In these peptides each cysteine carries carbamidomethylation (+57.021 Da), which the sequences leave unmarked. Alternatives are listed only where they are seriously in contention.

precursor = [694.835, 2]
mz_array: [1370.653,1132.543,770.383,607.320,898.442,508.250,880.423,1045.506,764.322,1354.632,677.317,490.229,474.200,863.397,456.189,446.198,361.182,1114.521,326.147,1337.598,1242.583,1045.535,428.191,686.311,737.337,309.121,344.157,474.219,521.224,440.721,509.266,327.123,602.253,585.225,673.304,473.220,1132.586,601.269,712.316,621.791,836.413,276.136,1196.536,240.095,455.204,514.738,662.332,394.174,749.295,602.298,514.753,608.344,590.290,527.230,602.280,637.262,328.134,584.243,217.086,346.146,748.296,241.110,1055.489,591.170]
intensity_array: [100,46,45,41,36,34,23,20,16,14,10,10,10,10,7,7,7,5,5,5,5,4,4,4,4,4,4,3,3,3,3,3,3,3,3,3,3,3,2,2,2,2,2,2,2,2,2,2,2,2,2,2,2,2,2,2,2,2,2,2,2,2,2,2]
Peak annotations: 361.182 = y(3), 508.250 = y(4), 607.320 = y(5), 770.383 = y(6), 898.442 = y(7), 1045.506 = y(8), 1132.543 = y(9), 344.157 = b(3), 590.290 = y(5)-NH3, 880.423 = y(7)-H2O, 440.721 = y(7)-H2O^2, 1242.583 = y(10)-H2O, 240.095 = b(2)-NH3, 326.147 = b(3)-H2O, 474.200 = b(4)-NH3, 601.269 = b(5)-H2O, 602.253 = b(5)-NH3, 863.397 = b(7)-H2O, 1196.536 = b(10)-H2O, 276.136 = internal-FQ
Candidates:
1. QQSFQYVFGER: very high, 99%
Theoretical neutral mass: 1387.6521 Da
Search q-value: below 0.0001
Protein match: Complement C3-like (LOC116042833, A0A8C9WYS2)
Location: 1609-1619
Precursor neutral mass: 1387.655 Da
Order not fixed by the main ion series: G9-R11

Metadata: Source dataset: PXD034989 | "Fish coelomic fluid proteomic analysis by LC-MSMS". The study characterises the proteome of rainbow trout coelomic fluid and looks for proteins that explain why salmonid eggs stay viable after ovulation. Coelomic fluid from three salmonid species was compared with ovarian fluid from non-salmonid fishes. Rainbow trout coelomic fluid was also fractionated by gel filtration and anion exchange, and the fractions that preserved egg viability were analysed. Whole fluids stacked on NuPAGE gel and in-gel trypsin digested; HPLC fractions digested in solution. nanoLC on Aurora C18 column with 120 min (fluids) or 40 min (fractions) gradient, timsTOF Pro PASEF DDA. Peptides were produced with trypsin as the protease. Measurements were performed with timsTOF Pro as the instrument.